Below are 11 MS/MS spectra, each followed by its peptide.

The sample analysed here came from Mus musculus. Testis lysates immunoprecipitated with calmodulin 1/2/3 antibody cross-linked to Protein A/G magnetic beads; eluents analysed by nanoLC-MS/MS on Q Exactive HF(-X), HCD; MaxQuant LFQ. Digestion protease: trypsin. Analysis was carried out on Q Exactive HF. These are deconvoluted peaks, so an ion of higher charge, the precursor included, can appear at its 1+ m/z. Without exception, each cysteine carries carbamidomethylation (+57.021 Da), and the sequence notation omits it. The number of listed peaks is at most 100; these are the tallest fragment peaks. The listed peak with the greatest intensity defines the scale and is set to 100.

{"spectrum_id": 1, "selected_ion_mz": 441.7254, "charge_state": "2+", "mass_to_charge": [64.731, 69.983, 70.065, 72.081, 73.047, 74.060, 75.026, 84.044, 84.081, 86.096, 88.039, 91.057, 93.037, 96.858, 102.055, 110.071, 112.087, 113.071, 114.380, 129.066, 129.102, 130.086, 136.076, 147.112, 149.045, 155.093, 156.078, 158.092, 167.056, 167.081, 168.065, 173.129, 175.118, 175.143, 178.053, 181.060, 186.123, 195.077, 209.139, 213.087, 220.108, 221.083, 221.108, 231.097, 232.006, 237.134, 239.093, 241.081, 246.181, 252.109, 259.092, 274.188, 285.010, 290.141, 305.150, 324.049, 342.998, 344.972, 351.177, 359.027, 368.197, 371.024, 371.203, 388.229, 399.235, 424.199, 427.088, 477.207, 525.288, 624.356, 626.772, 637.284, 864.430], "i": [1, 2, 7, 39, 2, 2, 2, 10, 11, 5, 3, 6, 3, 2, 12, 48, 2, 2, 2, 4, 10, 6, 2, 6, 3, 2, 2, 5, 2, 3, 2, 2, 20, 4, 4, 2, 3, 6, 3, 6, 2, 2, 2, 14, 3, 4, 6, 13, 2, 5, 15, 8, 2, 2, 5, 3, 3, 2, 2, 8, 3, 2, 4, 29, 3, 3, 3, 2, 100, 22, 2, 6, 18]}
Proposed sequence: EEVHNVR (almost certain)
Mass error: +0.8 ppm
Intensity explained: 65%
Labelled peaks:
* 175.118 = y1
* 274.188 = y2
* 388.229 = y3
* 525.288 = y4
* 624.356 = y5
* 259.092 = b2
* 158.092 = y1-17
* 371.203 = y3-17
* 368.197 = y6-18(2+)
* 241.081 = b2-18
* 477.207 = b4-18
* 102.055 = a1
* 231.097 = a2
* 209.139 = int(VH-28)
* 237.134 = int(VH)
* 252.109 = int(HN)
* 351.177 = int(VHN)
* 72.081 = imm V
* 84.044 = imm E-18
* 110.071 = imm H
* 112.087 = imm R-17

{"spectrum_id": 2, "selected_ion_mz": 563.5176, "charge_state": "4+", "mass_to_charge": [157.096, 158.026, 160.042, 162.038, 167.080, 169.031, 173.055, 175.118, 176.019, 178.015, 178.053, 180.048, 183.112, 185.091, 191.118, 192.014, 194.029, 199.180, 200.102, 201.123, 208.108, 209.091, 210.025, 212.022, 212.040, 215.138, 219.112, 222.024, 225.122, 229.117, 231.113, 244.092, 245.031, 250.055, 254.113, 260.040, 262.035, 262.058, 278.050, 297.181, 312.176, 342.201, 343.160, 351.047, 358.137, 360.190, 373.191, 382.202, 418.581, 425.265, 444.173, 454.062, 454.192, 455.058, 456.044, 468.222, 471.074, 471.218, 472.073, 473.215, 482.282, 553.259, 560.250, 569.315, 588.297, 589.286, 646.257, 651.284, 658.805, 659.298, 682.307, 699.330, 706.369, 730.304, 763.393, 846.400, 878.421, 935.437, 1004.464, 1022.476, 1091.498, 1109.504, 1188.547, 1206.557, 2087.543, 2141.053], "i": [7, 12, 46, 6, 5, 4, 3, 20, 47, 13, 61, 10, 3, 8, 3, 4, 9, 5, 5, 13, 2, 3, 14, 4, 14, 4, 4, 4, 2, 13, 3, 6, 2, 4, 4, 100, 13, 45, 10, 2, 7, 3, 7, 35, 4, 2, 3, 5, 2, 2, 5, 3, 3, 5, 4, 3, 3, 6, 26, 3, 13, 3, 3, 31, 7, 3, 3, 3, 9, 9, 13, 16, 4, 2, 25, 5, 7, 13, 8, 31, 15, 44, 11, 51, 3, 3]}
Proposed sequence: VELNDQFAQPSSGDGHSGLHR (almost certain)
Mass error: -0.0 ppm
Intensity explained: 40%
Labelled peaks:
* 175.118 = y1
* 312.176 = y2
* 425.265 = y3
* 482.282 = y4
* 569.315 = y5
* 706.369 = y6
* 763.393 = y7
* 382.202 = y7(2+)
* 878.421 = y8
* 935.437 = y9
* 468.222 = y9(2+)
* 1022.476 = y10
* 1109.504 = y11
* 1206.557 = y12
* 229.117 = b2
* 342.201 = b3
* 699.330 = b6
* 846.400 = b7
* 373.191 = y7-18(2+)
* 1004.464 = y10-18
* 1091.498 = y11-18
* 1188.547 = y12-18
* 658.805 = y13-18(2+)
* 659.298 = y13-17(2+)
* 553.259 = b5-18
* 682.307 = b6-17
* 201.123 = a2
* 343.160 = int(LND)
* 358.137 = int(NDQ)
* 444.173 = int(PSSGD)
* 471.218 = int(LNDQ)

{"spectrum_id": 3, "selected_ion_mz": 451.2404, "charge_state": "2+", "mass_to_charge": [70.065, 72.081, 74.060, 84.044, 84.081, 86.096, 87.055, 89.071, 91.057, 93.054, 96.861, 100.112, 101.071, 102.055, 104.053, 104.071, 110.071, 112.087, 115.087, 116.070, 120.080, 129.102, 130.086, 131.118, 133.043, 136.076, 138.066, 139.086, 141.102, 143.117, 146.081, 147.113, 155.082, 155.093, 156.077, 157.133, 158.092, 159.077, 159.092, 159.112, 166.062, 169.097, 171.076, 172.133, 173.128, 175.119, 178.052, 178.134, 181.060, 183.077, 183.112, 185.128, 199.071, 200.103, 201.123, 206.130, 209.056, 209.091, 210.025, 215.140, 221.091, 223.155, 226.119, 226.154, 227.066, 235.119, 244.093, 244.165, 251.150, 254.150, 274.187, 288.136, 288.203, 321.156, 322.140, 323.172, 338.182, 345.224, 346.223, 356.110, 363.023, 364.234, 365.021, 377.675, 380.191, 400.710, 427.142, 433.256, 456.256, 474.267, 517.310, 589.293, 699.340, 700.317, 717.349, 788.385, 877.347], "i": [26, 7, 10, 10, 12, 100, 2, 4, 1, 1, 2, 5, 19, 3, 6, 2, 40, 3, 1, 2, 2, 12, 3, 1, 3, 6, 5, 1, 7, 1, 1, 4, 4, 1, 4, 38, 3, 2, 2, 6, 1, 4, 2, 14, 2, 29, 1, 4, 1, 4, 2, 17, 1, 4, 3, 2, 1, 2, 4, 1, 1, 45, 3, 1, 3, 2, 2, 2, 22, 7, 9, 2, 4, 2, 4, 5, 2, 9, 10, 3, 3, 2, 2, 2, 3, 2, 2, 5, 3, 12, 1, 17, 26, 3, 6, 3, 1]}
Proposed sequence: LAQDEAVR (almost certain)
Mass error: -0.3 ppm
Intensity explained: 46%
Labelled peaks:
* 175.119 = y1
* 274.187 = y2
* 345.224 = y3
* 474.267 = y4
* 589.293 = y5
* 717.349 = y6
* 788.385 = y7
* 185.128 = b2
* 158.092 = y1-17
* 456.256 = y4-18
* 699.340 = y6-18
* 157.133 = a2
* 200.103 = int(AQ)
* 244.093 = int(QD)
* 72.081 = imm V
* 84.044 = imm E-18
* 86.096 = imm L/I
* 101.071 = imm Q
* 102.055 = imm E
* 112.087 = imm R-17

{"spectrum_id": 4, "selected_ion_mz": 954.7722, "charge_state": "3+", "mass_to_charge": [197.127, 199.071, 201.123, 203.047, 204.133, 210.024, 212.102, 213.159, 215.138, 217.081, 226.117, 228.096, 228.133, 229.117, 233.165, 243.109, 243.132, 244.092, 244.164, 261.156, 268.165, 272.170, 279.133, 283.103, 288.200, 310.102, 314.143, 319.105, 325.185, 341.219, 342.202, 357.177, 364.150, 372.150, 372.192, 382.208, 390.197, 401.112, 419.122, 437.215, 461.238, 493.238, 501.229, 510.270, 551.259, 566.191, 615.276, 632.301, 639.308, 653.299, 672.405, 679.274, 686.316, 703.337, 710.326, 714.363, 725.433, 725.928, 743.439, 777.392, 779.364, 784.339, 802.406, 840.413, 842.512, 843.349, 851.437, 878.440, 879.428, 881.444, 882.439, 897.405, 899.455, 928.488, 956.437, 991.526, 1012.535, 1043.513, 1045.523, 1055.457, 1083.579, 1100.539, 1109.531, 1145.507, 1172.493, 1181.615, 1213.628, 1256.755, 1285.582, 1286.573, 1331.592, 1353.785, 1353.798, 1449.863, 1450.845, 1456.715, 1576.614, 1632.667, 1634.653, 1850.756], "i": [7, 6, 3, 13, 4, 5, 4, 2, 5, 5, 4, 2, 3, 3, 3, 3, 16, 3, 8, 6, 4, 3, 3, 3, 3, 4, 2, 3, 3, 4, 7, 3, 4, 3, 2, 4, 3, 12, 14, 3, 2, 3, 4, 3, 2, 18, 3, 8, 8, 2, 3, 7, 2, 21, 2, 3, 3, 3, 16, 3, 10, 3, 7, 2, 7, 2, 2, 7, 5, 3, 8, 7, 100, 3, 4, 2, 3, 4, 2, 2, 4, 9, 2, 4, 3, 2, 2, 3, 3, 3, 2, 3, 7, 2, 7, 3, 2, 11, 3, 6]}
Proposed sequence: [+42.0106]-CSEFLSELHWEDGFAIPVANQENK (almost certain)
Mass error: -0.7 ppm
Intensity explained: 59%
Labelled peaks:
* 261.156 = y2
* 390.197 = y3
* 632.301 = y5
* 703.337 = y6
* 802.406 = y7
* 899.455 = y8
* 1012.535 = y9
* 1083.579 = y10
* 203.047 = b1
* 419.122 = b3
* 566.191 = b4
* 679.274 = b5
* 1145.507 = b9
* 1331.592 = b10
* 1632.667 = b13
* 1850.756 = b15
* 372.192 = y3-18
* 501.229 = y4-17
* 615.276 = y5-17
* 686.316 = y6-17
* 881.444 = y8-18
* 882.439 = y8-17
* 1213.628 = y11-17
* 401.112 = b3-18
* 197.127 = int(PV)
* 199.071 = int(SE-18)
* 201.123 = int(LS)
* 215.138 = int(EL-28)
* 217.081 = int(SE)
* 243.109 = int(NQ)
* 243.132 = int(EL)
* 244.092 = int(EN)
* 268.165 = int(PVA)
* 314.143 = int(ANQ)
* 364.150 = int(SEF)
* 372.150 = int(NQE)
* 382.208 = int(PVAN)
* 510.270 = int(PVANQ)
* 639.308 = int(PVANQE)

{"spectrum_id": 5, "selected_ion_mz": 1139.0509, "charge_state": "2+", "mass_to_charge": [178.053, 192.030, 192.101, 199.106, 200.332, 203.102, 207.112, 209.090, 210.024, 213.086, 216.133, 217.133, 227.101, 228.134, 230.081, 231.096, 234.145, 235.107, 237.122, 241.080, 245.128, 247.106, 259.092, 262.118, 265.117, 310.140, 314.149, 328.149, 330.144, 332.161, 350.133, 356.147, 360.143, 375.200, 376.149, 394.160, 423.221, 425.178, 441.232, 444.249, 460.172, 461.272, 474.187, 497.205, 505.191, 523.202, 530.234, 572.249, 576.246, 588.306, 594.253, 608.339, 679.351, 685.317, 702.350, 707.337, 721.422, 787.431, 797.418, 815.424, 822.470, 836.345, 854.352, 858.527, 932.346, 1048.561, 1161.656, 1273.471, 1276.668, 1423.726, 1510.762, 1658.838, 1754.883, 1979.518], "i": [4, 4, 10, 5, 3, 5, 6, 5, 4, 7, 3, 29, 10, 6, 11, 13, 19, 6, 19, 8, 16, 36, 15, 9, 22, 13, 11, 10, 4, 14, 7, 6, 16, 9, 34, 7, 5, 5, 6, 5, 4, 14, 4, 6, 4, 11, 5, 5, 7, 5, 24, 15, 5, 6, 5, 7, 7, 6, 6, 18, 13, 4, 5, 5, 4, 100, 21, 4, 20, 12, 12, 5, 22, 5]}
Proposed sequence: YTEEPFSFDLPETLFNISK (almost certain)
Mass error: -0.7 ppm
Intensity explained: 79%
Labelled peaks:
* 234.145 = y2
* 461.272 = y4
* 608.339 = y5
* 721.422 = y6
* 822.470 = y7
* 1048.561 = y9
* 1161.656 = y10
* 1276.668 = y11
* 1423.726 = y12
* 1510.762 = y13
* 1754.883 = y15
* 265.117 = b2
* 394.160 = b3
* 523.202 = b4
* 854.352 = b7
* 216.133 = y2-18
* 444.249 = y4-17
* 247.106 = b2-18
* 376.149 = b3-18
* 505.191 = b4-18
* 836.345 = b7-18
* 237.122 = a2
* 199.106 = int(EP-28)
* 203.102 = int(TE-28)
* 207.112 = int(FS-28)
* 209.090 = int(EP-18)
* 213.086 = int(TE-18)
* 217.133 = int(PF-28)
* 227.101 = int(EP)
* 228.134 = int(NI)
* 231.096 = int(TE)
* 235.107 = int(FS)
* 241.080 = int(EE-18)
* 245.128 = int(PF)
* 259.092 = int(EE)
* 262.118 = int(FN)
* 310.140 = int(PET-18)
* 314.149 = int(PFS-18)
* 328.149 = int(PET)
* 332.161 = int(PFS)
* 350.133 = int(SFD)
* 375.200 = int(LFN)
* 441.232 = int(LPET)
* 497.205 = int(FSFD)
* 594.253 = int(PFSFD)
* 707.337 = int(PFSFDL)

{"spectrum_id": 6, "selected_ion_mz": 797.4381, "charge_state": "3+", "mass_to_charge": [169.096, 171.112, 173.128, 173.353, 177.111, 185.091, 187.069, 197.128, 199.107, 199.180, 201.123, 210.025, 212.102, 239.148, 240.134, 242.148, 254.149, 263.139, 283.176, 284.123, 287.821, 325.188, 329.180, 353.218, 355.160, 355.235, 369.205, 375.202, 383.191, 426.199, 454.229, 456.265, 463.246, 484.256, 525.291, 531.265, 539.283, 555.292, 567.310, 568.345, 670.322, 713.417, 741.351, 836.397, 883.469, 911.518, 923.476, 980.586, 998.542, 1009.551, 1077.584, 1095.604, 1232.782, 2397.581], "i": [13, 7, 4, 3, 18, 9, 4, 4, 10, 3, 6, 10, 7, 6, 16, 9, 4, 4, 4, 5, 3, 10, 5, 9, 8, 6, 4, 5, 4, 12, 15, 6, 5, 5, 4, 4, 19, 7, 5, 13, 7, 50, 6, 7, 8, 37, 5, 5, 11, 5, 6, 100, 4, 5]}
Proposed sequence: ADPAALMASLQLLPSPTPNLEIK (almost certain)
Mass error: -0.1 ppm
Intensity explained: 76%
Labelled peaks:
* 713.417 = y6
* 911.518 = y8
* 456.265 = y8(2+)
* 998.542 = y9
* 1095.604 = y10
* 187.069 = b2
* 284.123 = b3
* 355.160 = b4
* 426.199 = b5
* 539.283 = b6
* 670.322 = b7
* 741.351 = b8
* 1077.584 = y10-18
* 923.476 = b10-18
* 169.096 = int(PA)
* 171.112 = int(PT-28)
* 173.128 = int(SL-28)
* 185.091 = int(PS)
* 199.107 = int(PT)
* 201.123 = int(SL)
* 212.102 = int(PN)
* 240.134 = int(PAA)
* 242.148 = int(LQ)
* 325.188 = int(PNL)
* 329.180 = int(SLQ)
* 353.218 = int(PAAL)
* 355.235 = int(LQL)
* 383.191 = int(PSPT)
* 454.229 = int(PNLE)
* 484.256 = int(PAALM)
* 555.292 = int(PAALMA)
* 567.310 = int(PNLEI)

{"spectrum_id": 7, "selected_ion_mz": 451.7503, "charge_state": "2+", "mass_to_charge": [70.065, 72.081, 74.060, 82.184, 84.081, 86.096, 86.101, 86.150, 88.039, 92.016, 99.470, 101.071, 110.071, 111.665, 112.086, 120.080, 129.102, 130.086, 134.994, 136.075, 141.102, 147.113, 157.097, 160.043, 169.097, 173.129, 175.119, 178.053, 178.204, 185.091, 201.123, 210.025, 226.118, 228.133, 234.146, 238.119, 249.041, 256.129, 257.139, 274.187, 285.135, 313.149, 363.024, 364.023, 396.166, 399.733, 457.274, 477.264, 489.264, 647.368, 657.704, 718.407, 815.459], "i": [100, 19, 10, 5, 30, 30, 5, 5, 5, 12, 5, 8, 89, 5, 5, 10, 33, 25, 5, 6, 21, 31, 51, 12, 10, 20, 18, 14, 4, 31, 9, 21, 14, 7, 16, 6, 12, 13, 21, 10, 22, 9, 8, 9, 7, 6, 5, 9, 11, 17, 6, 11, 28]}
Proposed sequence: SPAGLGSVSK (almost certain)
Mass error: -0.9 ppm
Intensity explained: 57%
Labelled peaks:
* 147.113 = y1
* 234.146 = y2
* 477.264 = y5
* 647.368 = y7
* 718.407 = y8
* 815.459 = y9
* 185.091 = b2
* 256.129 = b3
* 313.149 = b4
* 129.102 = y1-18
* 130.086 = y1-17
* 238.119 = b3-18
* 157.097 = a2
* 228.133 = a3
* 141.102 = int(PA-28)
* 169.097 = int(PA)
* 226.118 = int(PAG)
* 70.065 = imm P
* 72.081 = imm V
* 84.081 = imm K-17
* 86.096 = imm L/I

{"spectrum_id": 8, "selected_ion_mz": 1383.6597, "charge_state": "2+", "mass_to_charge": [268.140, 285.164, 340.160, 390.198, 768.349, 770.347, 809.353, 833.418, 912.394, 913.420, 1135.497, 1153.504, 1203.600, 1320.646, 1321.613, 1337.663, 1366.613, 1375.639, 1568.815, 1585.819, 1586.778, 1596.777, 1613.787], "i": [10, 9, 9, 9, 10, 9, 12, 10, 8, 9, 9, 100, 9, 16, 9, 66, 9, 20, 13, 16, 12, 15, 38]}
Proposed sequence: QRPGQGLEWIGDIYPGSGSTNYNEK (highly likely)
Mass error: +0.1 ppm
Intensity explained: 70%
Labelled peaks:
* 390.198 = y3
* 768.349 = y6
* 912.394 = y8
* 1153.504 = y11
* 285.164 = b2
* 1337.663 = b12
* 1613.787 = b14
* 1135.497 = y11-18
* 268.140 = b2-17
* 1320.646 = b12-17
* 1596.777 = b14-17
* 340.160 = int(PGQG)

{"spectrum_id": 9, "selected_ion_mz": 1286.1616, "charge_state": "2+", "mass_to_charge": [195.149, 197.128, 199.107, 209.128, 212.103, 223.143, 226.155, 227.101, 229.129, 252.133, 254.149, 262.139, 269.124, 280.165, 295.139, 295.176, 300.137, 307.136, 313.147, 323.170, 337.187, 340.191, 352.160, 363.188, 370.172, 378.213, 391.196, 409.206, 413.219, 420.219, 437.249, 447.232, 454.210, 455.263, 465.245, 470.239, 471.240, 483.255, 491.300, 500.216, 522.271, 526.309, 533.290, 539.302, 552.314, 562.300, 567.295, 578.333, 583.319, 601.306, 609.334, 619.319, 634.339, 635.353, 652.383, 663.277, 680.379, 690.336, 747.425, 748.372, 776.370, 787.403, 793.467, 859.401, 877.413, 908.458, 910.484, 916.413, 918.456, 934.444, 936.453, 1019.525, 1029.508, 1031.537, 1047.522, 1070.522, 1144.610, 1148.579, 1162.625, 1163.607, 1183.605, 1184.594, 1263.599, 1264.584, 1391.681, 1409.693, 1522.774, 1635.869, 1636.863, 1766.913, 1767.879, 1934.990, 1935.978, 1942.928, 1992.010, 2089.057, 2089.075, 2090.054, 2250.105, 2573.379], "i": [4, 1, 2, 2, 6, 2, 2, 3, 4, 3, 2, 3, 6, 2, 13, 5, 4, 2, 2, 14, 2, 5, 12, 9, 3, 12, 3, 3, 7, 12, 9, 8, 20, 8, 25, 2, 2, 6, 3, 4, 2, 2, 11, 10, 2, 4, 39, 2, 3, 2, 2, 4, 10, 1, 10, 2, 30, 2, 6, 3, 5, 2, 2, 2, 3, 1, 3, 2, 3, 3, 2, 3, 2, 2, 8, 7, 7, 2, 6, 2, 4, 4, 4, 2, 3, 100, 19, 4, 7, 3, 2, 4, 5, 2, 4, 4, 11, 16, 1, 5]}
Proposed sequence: GPGGTLPGPAMLIPELCYLTGLTDK (almost certain)
Mass error: -1.5 ppm
Intensity explained: 63%
Labelled peaks:
* 262.139 = y2
* 363.188 = y3
* 533.290 = y5
* 634.339 = y6
* 747.425 = y7
* 910.484 = y8
* 1070.522 = y9
* 1183.605 = y10
* 1409.693 = y12
* 1522.774 = y13
* 1635.869 = y14
* 1766.913 = y15
* 1934.990 = y17
* 1992.010 = y18
* 2089.075 = y19
* 212.103 = b3
* 269.124 = b4
* 370.172 = b5
* 483.255 = b6
* 936.453 = b11
* 1162.625 = b13
* 1391.681 = y12-18
* 352.160 = b5-18
* 465.245 = b6-18
* 562.300 = b7-18
* 619.319 = b8-18
* 787.403 = b10-18
* 918.456 = b11-18
* 1031.537 = b12-18
* 1144.610 = b13-18
* 455.263 = a6
* 908.458 = a11
* 199.107 = int(PE-28)
* 227.101 = int(PE)
* 252.133 = int(PGP)
* 300.137 = int(PAM)
* 313.147 = int(PGGT)
* 323.170 = int(PGPA)
* 413.219 = int(PAML)
* 454.210 = int(PGPAM)
* 500.216 = int(PELC)
* 567.295 = int(PGPAML)
* 663.277 = int(PELCY)
* 1636.863 = y14+i
* 1935.978 = y17+i

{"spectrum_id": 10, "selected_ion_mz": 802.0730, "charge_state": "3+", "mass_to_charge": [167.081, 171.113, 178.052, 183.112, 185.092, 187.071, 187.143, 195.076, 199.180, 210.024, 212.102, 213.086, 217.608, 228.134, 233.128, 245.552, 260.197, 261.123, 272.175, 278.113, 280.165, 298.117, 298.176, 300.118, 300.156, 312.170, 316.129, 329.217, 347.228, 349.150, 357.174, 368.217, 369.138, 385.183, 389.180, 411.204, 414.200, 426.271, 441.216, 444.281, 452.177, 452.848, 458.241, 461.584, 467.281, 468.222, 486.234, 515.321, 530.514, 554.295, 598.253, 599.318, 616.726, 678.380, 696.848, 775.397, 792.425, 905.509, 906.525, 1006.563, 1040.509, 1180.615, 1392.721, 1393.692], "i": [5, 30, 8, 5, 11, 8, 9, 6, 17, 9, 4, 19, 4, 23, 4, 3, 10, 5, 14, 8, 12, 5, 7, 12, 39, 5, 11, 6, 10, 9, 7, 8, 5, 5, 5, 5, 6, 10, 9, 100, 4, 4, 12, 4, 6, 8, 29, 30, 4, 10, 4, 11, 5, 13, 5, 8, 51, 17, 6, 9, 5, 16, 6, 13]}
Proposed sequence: GLEWIGEINPDSSTINYAPSLK (almost certain)
Mass error: +0.6 ppm
Intensity explained: 74%
Labelled peaks:
* 260.197 = y2
* 347.228 = y3
* 444.281 = y4
* 515.321 = y5
* 678.380 = y6
* 792.425 = y7
* 905.509 = y8
* 1006.563 = y9
* 1180.615 = y11
* 696.848 = y13(2+)
* 171.113 = b2
* 300.156 = b3
* 486.234 = b4
* 599.318 = b5
* 329.217 = y3-18
* 426.271 = y4-18
* 775.397 = y7-17
* 468.222 = b4-18
* 458.241 = a4
* 167.081 = int(PS-18)
* 185.092 = int(PS)
* 187.071 = int(GE)
* 212.102 = int(NP)
* 213.086 = int(PD)
* 228.134 = int(IN)
* 278.113 = int(NY)
* 280.165 = int(PSL-18)
* 298.117 = int(EW-18)
* 298.176 = int(PSL)
* 300.118 = int(PDS)
* 316.129 = int(EW)
* 349.150 = int(NYA)
* 357.174 = int(EIN)
* 414.200 = int(GEIN)

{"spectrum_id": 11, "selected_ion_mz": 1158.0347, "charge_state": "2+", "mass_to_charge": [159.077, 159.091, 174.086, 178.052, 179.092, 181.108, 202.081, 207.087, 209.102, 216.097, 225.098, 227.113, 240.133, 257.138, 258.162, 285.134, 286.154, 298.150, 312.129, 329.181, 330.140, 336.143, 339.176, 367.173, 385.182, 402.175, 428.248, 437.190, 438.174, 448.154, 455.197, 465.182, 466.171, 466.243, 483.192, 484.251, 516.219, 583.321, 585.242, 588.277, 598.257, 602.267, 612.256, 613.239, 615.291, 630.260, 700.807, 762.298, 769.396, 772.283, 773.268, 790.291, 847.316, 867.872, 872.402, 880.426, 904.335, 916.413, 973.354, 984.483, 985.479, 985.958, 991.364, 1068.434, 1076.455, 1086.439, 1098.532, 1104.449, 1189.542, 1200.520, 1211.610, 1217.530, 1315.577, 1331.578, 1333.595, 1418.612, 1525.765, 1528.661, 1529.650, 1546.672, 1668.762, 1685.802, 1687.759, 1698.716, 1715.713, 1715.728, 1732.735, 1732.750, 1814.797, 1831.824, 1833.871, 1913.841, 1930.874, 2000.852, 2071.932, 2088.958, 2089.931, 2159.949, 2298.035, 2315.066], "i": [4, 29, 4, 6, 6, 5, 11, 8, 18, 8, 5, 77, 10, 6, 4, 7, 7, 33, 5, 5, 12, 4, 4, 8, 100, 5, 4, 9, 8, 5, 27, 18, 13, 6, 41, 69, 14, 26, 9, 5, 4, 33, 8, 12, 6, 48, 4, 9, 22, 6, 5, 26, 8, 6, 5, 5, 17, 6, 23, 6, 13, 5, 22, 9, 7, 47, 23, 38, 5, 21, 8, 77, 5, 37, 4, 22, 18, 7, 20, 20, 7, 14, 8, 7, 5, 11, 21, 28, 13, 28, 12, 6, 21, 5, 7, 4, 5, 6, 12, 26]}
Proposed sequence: ERVNEAEMEEIYEFAATQR (highly likely)
Mass error: +0.5 ppm
Intensity explained: 9%
Labelled peaks:
* 985.479 = y8
* 1687.759 = y14
* 1930.874 = y16
* 286.154 = b2
* 1217.530 = b10
* 1913.841 = y16-17
* 258.162 = a2